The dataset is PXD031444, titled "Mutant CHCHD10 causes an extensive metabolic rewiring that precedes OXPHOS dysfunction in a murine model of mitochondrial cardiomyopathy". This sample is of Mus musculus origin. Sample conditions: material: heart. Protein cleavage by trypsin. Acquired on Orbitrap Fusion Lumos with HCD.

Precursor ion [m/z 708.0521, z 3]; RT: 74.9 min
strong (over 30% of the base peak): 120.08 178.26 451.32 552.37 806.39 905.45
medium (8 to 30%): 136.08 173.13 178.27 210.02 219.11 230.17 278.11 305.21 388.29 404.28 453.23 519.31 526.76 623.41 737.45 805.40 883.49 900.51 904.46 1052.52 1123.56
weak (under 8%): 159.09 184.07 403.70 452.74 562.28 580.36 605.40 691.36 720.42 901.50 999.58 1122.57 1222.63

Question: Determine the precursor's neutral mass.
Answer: 2121.134 Da, i.e. (m/z − 1.00728) × 3.

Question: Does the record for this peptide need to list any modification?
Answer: Yes. To be listed: a TMTpro tag on the N-terminus, deamidation on N4 and a TMTpro tag on K14.

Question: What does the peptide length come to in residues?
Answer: Number of residues: 14.

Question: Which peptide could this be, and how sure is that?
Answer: (tmtpro)-VDGN(deam)DVFAVYNATK(tmtpro) [0.95]

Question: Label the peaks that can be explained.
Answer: 120.08: immonium F | 136.08: immonium Y | 219.11: internal FA | 278.11: internal YN | 305.21: tag ion | 404.28: b1 | 451.32: y1 | 519.31: b2 | 552.37: y2 | 605.40: y3-H2O | 623.41: y3 | 691.36: b4 | 720.42: y4-NH3 | 737.45: y4 | 806.39: b5 | 883.49: y5-NH3 | 900.51: y5 | 905.45: b6 | 999.58: y6 | 1052.52: b7 | 1123.56: b8 | 1222.63: b9

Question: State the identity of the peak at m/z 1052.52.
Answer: m/z 1052.52 is identified as b7, representing the first 7 residues (VDGNDVF), charge 1+.

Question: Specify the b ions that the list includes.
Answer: b1, b2, b4, b5, b6, b7, b8 and b9.